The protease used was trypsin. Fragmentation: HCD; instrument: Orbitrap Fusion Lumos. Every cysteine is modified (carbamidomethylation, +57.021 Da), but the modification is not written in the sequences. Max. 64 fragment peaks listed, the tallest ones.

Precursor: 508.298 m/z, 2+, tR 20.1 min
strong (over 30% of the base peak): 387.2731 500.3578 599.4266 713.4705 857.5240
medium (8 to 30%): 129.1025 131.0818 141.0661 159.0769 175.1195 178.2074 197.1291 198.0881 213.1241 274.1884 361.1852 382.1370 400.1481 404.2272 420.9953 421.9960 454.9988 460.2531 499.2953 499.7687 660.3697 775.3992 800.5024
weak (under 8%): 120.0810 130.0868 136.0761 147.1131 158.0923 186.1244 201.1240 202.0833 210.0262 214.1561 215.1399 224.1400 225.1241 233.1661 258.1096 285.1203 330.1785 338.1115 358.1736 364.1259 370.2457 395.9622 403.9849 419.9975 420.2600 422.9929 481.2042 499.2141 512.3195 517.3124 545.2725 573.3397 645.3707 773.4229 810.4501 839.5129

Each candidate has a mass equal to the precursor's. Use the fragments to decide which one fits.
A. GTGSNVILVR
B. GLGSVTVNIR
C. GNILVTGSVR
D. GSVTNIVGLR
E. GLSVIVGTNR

A = GTGSNVILVR.

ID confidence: 99%
Matched peaks: y(1) (175.1195), y(2) (274.1884), y(3) (387.2731), y(4) (500.3578), y(5) (599.4266), y(6) (713.4705), y(7) (800.5024), y(8) (857.5240), b(2) (159.0769), y(1)-NH3 (158.0923), y(3)-NH3 (370.2457), y(8)-H2O (839.5129), y(8)-H2O²⁺ (420.2600), b(2)-H2O (141.0661), b(3)-H2O (198.0881), b(4)-H2O (285.1203), b(5)-NH3 (400.1481), b(6)-NH3 (499.2141), a(2) (131.0818), precursor-H2O²⁺ (499.2953), int. SN (202.0833), int. GSNV (358.1736)